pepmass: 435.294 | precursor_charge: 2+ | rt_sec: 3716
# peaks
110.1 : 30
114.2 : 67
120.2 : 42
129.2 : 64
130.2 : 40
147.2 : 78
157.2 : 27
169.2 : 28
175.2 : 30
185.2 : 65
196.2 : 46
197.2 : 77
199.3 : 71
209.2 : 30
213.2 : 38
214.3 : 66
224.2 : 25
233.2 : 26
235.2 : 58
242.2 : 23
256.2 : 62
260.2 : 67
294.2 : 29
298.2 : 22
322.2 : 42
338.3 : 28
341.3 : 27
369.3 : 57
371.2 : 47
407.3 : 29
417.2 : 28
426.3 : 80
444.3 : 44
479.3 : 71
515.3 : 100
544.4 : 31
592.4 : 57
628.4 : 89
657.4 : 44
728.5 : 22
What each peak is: y1 = 147.2 | y2 = 260.2 | y4 = 444.3 | y5 = 515.3 | y6 = 628.4 | y7++ = 371.2 | y1-H2O = 129.2 | b2-H2O = 224.2 | b3-NH3 = 338.3 | b5-H2O = 479.3 | b6-H2O = 592.4 | a2 = 214.3 | b2 or y2-H2O = 242.2
Sequence: QILAALIK (confident)
PTMs: none | Molecular formula: C41H76N10O10 | Monoisotopic mass: 868.5746 Da | Explained intensity: 40% | Cleavages seen: 6 of 7 | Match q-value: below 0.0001

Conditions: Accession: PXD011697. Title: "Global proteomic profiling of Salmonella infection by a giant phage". The biological source of the sample is Salmonella phage SPN3US. The sample: material: cells; medium: M9CA medium with glucose. Proteolysis was carried out with trypsin. Data acquired on Orbitrap Fusion Lumos. Fragment masses are of low resolution, good to about 0.5 m/z.